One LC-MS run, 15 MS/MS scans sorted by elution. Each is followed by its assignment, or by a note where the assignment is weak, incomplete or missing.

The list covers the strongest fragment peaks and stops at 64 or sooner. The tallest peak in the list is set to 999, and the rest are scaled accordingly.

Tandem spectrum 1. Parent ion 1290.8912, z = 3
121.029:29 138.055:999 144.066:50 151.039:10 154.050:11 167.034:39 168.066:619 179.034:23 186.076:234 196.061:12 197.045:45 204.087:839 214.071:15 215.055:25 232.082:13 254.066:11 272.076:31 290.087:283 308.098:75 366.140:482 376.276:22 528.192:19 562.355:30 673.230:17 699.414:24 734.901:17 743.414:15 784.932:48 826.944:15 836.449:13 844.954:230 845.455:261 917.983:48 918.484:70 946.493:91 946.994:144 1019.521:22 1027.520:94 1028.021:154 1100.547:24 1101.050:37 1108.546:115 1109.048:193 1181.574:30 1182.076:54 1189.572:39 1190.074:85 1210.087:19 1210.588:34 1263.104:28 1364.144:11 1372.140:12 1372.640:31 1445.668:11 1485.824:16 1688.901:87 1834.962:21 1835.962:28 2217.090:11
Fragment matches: {"138.055": "HexNAc fragment", "144.066": "HexNAc fragment", "168.066": "HexNAc-2H2O", "186.076": "HexNAc-H2O", "204.087": "HexNAc", "290.087": "NeuGc-H2O", "308.098": "NeuGc", "366.140": "HexHexNAc", "376.276": "y1", "528.192": "Hex2HexNAc", "562.355": "y2", "699.414": "y3", "743.414": "Y0^2", "844.954": "Y1^2", "845.455": "Y1^2+i", "917.983": "Y1+Fuc^2", "918.484": "Y1+Fuc^2+i", "946.493": "Y2^2", "946.994": "Y2^2+i", "1019.521": "Y2+Fuc^2", "1027.520": "Y3^2", "1028.021": "Y3^2+i", "1108.546": "Y4^2", "1109.048": "Y4^2+i", "1189.572": "Y5^2", "1190.074": "Y5^2+i", "1485.824": "Y0", "1688.901": "Y1", "1834.962": "Y1+Fuc", "1835.962": "Y1+Fuc+i"}
Candidates, best first:
1. (+229.16)-EN(+2382.82)NSIHWK(+229.16) at M+2, probability 90%
Measured neutral mass: 3869.652 Da (M+2 peak)

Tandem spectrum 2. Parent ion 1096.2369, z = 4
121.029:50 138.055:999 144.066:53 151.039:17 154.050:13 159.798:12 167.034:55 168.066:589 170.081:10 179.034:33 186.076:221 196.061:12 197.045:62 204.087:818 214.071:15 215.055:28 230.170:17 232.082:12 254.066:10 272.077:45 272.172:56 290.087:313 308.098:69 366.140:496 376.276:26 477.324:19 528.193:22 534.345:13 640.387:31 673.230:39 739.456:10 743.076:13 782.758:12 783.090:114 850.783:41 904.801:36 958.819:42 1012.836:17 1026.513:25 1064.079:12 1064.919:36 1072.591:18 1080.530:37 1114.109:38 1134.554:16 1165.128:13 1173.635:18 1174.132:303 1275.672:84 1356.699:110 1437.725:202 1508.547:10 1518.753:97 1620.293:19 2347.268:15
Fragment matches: {"138.055": "HexNAc fragment", "144.066": "HexNAc fragment", "168.066": "HexNAc-2H2O", "186.076": "HexNAc-H2O", "204.087": "HexNAc", "230.170": "whole tag", "290.087": "NeuGc-H2O", "308.098": "NeuGc", "366.140": "HexHexNAc", "376.276": "y1", "477.324": "y2", "528.193": "Hex2HexNAc", "640.387": "y3", "739.456": "y4", "783.090": "Y1^3", "850.783": "Y2^3", "904.801": "Y3^3", "958.819": "Y4^3", "1012.836": "Y5^3", "1072.591": "Y0^2", "1174.132": "Y1^2", "1275.672": "Y2^2", "1356.699": "Y3^2", "1437.725": "Y4^2", "1518.753": "Y5^2", "2347.268": "Y1"}
Candidates, best first:
1. (+229.16)-TIEQERN(+2236.76)ASFVYTK(+229.16) at M+1, probability 90%
Measured neutral mass: 4380.918 Da (M+1 peak)

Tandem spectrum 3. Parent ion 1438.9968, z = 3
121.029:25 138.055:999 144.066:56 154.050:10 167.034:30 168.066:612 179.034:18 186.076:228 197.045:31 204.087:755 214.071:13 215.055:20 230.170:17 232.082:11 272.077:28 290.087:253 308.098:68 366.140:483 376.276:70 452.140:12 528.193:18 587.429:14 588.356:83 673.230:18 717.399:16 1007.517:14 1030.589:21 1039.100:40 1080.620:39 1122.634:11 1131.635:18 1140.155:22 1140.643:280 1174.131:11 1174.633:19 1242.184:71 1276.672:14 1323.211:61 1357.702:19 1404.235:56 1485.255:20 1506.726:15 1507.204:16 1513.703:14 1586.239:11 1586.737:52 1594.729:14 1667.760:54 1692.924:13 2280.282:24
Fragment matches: {"138.055": "HexNAc fragment", "144.066": "HexNAc fragment", "168.066": "HexNAc-2H2O", "186.076": "HexNAc-H2O", "204.087": "HexNAc", "230.170": "whole tag", "290.087": "NeuGc-H2O", "308.098": "NeuGc", "366.140": "HexHexNAc", "376.276": "y1", "528.193": "Hex2HexNAc", "587.429": "b1", "588.356": "y3", "717.399": "y4", "1039.100": "Y0^2", "1140.643": "Y1^2", "1242.184": "Y2^2", "1323.211": "Y3^2", "1404.235": "Y4^2", "1485.255": "Y5^2", "2280.282": "Y1"}
Candidates, best first:
1. (+229.16)-K(+229.16)ITAN(+2236.76)STWEPDK(+229.16) at M+1, probability 90%
Measured neutral mass: 4313.969 Da (M+1 peak)

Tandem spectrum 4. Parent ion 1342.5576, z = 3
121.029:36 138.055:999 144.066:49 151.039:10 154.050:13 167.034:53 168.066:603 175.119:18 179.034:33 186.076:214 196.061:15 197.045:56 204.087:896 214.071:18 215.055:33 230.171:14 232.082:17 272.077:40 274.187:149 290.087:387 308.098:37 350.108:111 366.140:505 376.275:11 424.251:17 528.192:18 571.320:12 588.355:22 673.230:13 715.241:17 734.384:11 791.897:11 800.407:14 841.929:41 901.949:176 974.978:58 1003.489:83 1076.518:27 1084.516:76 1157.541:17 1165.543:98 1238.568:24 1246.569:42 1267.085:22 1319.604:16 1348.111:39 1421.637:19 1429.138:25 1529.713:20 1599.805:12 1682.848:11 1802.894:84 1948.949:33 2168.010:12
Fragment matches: {"138.055": "HexNAc fragment", "144.066": "HexNAc fragment", "168.066": "HexNAc-2H2O", "175.119": "y1", "186.076": "HexNAc-H2O", "204.087": "HexNAc", "230.171": "whole tag", "274.187": "y2", "290.087": "NeuGc-H2O", "308.098": "NeuGc", "366.140": "HexHexNAc", "424.251": "b2", "528.192": "Hex2HexNAc", "571.320": "b3", "734.384": "b4", "800.407": "Y0^2", "901.949": "Y1^2", "974.978": "Y1+Fuc^2", "1003.489": "Y2^2", "1076.518": "Y2+Fuc^2", "1084.516": "Y3^2", "1165.543": "Y4^2", "1246.569": "Y5^2", "1599.805": "Y0", "1802.894": "Y1", "1948.949": "Y1+Fuc", "2168.010": "Y3"}
Candidates, best first:
1. (+229.16)-GHFYYN(+2423.85)ISDVR at M+2, probability 90%
Measured neutral mass: 4024.651 Da (M+2 peak)

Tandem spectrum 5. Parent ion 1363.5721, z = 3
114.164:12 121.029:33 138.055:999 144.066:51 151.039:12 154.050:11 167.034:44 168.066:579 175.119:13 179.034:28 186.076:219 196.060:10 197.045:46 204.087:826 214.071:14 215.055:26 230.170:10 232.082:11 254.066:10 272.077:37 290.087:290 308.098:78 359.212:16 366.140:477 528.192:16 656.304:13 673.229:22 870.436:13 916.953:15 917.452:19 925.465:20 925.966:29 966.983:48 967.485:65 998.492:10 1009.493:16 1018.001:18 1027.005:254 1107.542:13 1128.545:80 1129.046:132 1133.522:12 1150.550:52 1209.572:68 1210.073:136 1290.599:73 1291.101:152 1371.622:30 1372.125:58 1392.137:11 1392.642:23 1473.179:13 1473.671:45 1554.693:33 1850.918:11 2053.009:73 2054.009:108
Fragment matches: {"138.055": "HexNAc fragment", "144.066": "HexNAc fragment", "168.066": "HexNAc-2H2O", "175.119": "y1", "186.076": "HexNAc-H2O", "204.087": "HexNAc", "230.170": "whole tag", "290.087": "NeuGc-H2O", "308.098": "NeuGc", "359.212": "b1", "366.140": "HexHexNAc", "528.192": "Hex2HexNAc", "656.304": "b3", "870.436": "b5", "925.465": "Y0^2", "925.966": "Y0^2+i", "998.492": "b6", "1027.005": "Y1^2", "1128.545": "Y2^2", "1129.046": "Y2^2+i", "1209.572": "Y3^2", "1210.073": "Y3^2+i", "1290.599": "Y4^2", "1291.101": "Y4^2+i", "1371.622": "Y5^2", "1372.125": "Y5^2+i", "2053.009": "Y1", "2054.009": "Y1+i"}
Candidates, best first:
1. (+229.16)-EC(+57.02)HTIQN(+2236.76)YTLWR at M+2, probability 90%
Measured neutral mass: 4087.694 Da (M+2 peak)

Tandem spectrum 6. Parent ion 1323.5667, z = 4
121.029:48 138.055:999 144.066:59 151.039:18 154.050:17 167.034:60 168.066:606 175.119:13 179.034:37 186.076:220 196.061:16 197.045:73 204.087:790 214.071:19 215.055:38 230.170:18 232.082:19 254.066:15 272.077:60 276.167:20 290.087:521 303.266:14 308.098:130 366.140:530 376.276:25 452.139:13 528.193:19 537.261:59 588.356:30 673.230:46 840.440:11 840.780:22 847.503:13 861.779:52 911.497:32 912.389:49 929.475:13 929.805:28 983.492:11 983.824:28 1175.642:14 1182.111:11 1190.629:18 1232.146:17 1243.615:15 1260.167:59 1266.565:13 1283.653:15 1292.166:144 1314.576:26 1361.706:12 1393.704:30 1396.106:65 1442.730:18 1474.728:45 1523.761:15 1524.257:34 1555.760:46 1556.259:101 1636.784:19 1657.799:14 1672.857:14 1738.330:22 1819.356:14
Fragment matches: none made
Candidates, best first: unassigned
Measured neutral mass: 5290.238 Da

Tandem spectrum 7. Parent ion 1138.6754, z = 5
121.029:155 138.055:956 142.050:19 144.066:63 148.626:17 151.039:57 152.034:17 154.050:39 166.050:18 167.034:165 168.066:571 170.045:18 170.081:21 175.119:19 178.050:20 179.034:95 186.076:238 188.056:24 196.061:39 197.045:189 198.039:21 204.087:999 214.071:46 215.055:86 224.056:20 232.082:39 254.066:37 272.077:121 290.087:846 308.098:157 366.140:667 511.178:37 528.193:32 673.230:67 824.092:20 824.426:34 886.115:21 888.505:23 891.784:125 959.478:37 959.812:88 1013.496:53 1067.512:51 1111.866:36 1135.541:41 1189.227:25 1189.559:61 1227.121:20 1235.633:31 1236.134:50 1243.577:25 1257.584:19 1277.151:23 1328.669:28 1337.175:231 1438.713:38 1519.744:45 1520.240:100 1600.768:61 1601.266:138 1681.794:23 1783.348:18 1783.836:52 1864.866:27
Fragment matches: none made
Candidates, best first: none found
Measured neutral mass: 5688.341 Da

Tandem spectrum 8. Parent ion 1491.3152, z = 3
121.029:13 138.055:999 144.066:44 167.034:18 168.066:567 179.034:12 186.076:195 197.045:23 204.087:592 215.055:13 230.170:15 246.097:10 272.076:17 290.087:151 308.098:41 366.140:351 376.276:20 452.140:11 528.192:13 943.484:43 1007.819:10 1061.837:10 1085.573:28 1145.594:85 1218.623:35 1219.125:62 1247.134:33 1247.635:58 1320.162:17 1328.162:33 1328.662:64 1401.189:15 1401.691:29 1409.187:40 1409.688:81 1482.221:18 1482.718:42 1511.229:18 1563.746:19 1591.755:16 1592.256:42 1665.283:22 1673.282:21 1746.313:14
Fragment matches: none made
Candidates, best first: unassigned
Measured neutral mass: 4470.924 Da

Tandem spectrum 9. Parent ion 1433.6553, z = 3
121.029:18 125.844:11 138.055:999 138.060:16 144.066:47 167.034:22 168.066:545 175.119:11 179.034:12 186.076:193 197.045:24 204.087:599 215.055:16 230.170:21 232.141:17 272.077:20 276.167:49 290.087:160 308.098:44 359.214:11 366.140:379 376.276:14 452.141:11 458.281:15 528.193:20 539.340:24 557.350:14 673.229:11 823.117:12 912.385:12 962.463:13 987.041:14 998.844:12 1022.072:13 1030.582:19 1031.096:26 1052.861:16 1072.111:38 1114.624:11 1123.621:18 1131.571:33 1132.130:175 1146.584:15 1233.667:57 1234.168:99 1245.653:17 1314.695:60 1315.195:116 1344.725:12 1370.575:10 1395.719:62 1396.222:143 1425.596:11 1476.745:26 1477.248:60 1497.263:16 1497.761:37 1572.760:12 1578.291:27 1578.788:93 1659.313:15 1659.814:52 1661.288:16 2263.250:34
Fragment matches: none made
Candidates, best first: unknown
Measured neutral mass: 4297.944 Da

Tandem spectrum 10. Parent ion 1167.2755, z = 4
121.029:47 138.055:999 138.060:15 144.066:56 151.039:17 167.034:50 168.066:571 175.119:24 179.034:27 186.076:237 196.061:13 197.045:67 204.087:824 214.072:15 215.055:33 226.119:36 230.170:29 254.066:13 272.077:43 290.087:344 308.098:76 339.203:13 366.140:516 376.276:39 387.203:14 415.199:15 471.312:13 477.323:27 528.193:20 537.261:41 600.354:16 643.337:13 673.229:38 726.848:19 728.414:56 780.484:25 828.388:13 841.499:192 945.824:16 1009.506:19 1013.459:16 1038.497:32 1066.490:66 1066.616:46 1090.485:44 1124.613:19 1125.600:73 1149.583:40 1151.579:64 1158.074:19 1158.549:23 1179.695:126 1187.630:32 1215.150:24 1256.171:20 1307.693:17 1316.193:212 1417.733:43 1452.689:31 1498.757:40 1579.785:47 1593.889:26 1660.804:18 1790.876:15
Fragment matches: {"138.055": "HexNAc fragment", "144.066": "HexNAc fragment", "168.066": "HexNAc-2H2O", "175.119": "y1", "186.076": "HexNAc-H2O", "204.087": "HexNAc", "226.119": "internal-PQ", "230.170": "whole tag", "290.087": "NeuGc-H2O", "308.098": "NeuGc", "339.203": "internal-LPQ", "366.140": "HexHexNAc", "415.199": "internal-PPGY", "471.312": "b2", "528.193": "Hex2HexNAc", "600.354": "b3", "728.414": "b5", "841.499": "b6", "1066.616": "b8", "1179.695": "b9", "1316.193": "Y1^2", "1417.733": "Y2^2", "1498.757": "Y3^2", "1579.785": "Y4^2", "1593.889": "b13", "1660.804": "Y5^2"}
Candidates, best first:
1. (+229.16)-LQEGALPQLPPGYPPHSGAN(+2236.76)R at M+1, probability 90%
Measured neutral mass: 4665.073 Da (M+1 peak)

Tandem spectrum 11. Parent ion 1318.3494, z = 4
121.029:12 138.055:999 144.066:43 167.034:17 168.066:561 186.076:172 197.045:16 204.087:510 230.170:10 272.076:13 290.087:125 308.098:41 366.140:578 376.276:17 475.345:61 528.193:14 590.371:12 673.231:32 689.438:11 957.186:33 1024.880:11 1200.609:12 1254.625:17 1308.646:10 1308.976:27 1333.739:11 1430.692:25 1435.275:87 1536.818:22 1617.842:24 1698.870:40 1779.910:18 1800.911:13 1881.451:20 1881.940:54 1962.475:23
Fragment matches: {"138.055": "HexNAc fragment", "144.066": "HexNAc fragment", "168.066": "HexNAc-2H2O", "186.076": "HexNAc-H2O", "204.087": "HexNAc", "230.170": "whole tag", "290.087": "NeuGc-H2O", "308.098": "NeuGc", "366.140": "HexHexNAc", "376.276": "y1", "475.345": "y2", "528.193": "Hex2HexNAc", "590.371": "y3", "689.438": "y4", "957.186": "Y1^3", "1024.880": "Y2^3", "1333.739": "Y0^2", "1435.275": "Y1^2", "1536.818": "Y2^2", "1617.842": "Y3^2", "1698.870": "Y4^2", "1779.910": "Y5^2"}
Candidates, best first:
1. (+229.16)-IN(+2601.89)VSYTGERPSSNMVIVDVK(+229.16) at M+2, probability 90%
Measured neutral mass: 5269.368 Da (M+2 peak)

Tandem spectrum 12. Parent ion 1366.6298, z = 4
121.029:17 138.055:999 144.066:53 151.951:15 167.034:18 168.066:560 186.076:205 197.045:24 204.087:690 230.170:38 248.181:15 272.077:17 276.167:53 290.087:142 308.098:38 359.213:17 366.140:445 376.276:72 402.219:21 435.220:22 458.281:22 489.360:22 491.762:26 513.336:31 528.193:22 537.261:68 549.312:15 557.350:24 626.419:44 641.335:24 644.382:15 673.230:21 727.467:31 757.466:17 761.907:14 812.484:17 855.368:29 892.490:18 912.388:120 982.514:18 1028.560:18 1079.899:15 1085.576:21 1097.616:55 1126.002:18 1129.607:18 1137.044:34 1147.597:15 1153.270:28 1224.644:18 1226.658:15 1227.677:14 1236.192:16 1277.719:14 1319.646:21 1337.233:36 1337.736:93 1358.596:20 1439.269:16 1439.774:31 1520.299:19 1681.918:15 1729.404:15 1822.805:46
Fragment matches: none made
Candidates, best first: unknown
Measured neutral mass: 5462.490 Da

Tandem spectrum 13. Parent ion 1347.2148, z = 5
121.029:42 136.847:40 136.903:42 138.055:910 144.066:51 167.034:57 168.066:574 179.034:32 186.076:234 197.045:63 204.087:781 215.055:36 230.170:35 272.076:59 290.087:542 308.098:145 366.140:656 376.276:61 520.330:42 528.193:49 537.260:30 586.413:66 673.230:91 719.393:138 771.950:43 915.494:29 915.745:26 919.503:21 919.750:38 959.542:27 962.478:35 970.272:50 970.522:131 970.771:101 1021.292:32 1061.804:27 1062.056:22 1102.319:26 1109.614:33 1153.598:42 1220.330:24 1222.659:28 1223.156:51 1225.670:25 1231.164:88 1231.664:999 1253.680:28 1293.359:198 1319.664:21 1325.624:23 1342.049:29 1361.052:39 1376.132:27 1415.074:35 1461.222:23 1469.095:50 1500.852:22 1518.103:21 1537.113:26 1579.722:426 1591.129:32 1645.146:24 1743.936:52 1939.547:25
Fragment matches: {"138.055": "HexNAc fragment", "144.066": "HexNAc fragment", "168.066": "HexNAc-2H2O", "186.076": "HexNAc-H2O", "204.087": "HexNAc", "230.170": "whole tag", "290.087": "NeuGc-H2O", "308.098": "NeuGc", "366.140": "HexHexNAc", "376.276": "y1", "520.330": "y3", "528.193": "Hex2HexNAc", "771.950": "y9^2", "919.503": "Y0^4", "919.750": "Y0^4+i", "959.542": "y12^2", "970.272": "Y1^4", "970.522": "Y1^4+i", "970.771": "Y1^4+2i", "1109.614": "y15^2", "1225.670": "Y0^3", "1293.359": "Y1^3", "1342.049": "Y1+Fuc^3", "1361.052": "Y2^3", "1415.074": "Y3^3", "1469.095": "Y4^3", "1939.547": "Y1^2"}
Candidates, best first:
1. (+229.16)-ELHHLQEQN(+3055.04)VSNVFLDK(+229.16)EEFFIGSK(+229.16) at M+2, probability 90%
Measured neutral mass: 6731.038 Da (M+2 peak)

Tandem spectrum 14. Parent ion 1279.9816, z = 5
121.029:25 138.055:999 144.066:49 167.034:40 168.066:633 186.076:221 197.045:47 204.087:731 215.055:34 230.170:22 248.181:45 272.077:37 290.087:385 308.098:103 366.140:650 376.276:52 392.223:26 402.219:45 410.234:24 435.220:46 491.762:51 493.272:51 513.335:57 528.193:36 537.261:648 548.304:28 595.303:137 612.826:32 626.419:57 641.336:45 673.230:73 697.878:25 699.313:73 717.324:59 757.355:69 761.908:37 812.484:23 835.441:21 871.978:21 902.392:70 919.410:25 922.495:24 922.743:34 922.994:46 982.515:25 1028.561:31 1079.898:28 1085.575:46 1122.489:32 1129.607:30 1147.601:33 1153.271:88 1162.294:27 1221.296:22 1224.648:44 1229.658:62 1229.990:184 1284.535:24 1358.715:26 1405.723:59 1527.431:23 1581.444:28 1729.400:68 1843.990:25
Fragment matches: {"138.055": "HexNAc fragment", "144.066": "HexNAc fragment", "168.066": "HexNAc-2H2O", "186.076": "HexNAc-H2O", "204.087": "HexNAc", "230.170": "whole tag", "366.140": "HexHexNAc", "376.276": "y1", "402.219": "b2", "435.220": "b6^2", "491.762": "b7^2", "513.335": "y2", "528.193": "Hex2HexNAc", "548.304": "b8^2", "612.826": "b9^2", "626.419": "y3", "641.336": "b10^2", "697.878": "b11^2", "761.908": "b12^2", "812.484": "y5", "835.441": "b13^2", "982.515": "b7", "1028.561": "y7", "1085.575": "Y0^3", "1129.607": "y8", "1153.271": "Y1^3", "1224.648": "b9", "1358.715": "y10", "1729.400": "Y1^2"}
Candidates, best first:
1. (+229.16)-GDTHTQILEGLQFNLTQTSEADIHK(+229.16) with an N-glycan of about 3139 Da, composition not settled, taking the precursor as the M+2 isotope peak, probability 90%
Measured neutral mass: 6394.872 Da

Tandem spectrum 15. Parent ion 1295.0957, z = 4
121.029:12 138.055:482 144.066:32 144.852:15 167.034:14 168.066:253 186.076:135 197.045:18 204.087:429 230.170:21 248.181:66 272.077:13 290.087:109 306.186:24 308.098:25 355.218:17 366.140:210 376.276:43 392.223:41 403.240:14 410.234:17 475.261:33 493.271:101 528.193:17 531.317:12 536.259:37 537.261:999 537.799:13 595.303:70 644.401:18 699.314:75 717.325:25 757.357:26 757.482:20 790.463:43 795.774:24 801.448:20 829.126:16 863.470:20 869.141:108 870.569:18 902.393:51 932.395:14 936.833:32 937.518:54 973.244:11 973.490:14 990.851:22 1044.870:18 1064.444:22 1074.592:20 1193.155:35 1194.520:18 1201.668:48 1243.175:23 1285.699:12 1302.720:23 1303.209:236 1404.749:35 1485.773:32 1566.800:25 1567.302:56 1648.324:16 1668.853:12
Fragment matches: {"138.055": "HexNAc fragment", "144.066": "HexNAc fragment", "168.066": "HexNAc-2H2O", "186.076": "HexNAc-H2O", "204.087": "HexNAc", "230.170": "whole tag", "366.140": "HexHexNAc", "376.276": "y1", "528.193": "Hex2HexNAc", "531.317": "b3", "537.799": "y7^2", "644.401": "b4", "757.482": "b5", "790.463": "y5", "801.448": "Y0^3", "869.141": "Y1^3", "870.569": "b6", "936.833": "Y2^3", "990.851": "Y3^3", "1044.870": "Y4^3", "1074.592": "y7", "1201.668": "Y0^2", "1303.209": "Y1^2", "1404.749": "Y2^2", "1485.773": "Y3^2", "1566.800": "Y4^2", "1567.302": "Y4^2+i"}
Candidates, best first:
1. (+229.16)-GLMLLLNDTQHFSNNVK(+229.16) carrying about 2774 Da of N-glycan of unsettled composition, taking the precursor as the M+1 isotope peak, probability 90%
Measured neutral mass: 5176.354 Da

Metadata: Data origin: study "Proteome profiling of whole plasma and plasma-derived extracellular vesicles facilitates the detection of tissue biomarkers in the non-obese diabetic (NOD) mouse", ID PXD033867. The sample originates from Mus musculus. Experimental condition: strain: NOD; fraction: HiRIEF fraction 02. Cleavage enzyme: trypsin. Spectra from Q Exactive HF, fragmentation method HCD.